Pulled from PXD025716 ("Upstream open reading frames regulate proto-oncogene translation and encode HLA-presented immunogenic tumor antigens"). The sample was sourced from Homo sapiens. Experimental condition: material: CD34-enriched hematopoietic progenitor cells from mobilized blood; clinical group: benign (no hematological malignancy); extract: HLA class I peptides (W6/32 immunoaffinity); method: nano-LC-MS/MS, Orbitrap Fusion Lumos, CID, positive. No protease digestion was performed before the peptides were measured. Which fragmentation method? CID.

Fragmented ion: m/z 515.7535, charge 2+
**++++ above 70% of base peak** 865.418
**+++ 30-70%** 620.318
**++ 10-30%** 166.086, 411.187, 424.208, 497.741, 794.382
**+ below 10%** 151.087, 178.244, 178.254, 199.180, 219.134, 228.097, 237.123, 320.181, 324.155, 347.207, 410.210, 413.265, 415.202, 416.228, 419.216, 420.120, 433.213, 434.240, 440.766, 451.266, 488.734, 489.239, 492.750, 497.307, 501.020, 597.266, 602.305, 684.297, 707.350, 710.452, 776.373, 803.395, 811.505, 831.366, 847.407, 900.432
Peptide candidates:
* KAFSWSSAF: 0.99
Formula: C50H67N11O13; Share of listed intensity explained: 75%; Source protein: Zinc finger protein 92 (ZNF92, Q03936); Measured neutral mass: 1029.492 Da; Stretches of unproven order: K1-A2
Peak identities:
y1	166.09
y2	237.12
y3	324.16
b3	347.21
y4	411.19
b4-H2O	416.23
b8-H2O++	424.21
b8++	433.21
b4	434.24
y5	597.27
b5-H2O	602.31
b5	620.32
y6	684.30
b6	707.35
b7-H2O	776.37
b7	794.38
y7	831.37
b8-H2O	847.41
b8	865.42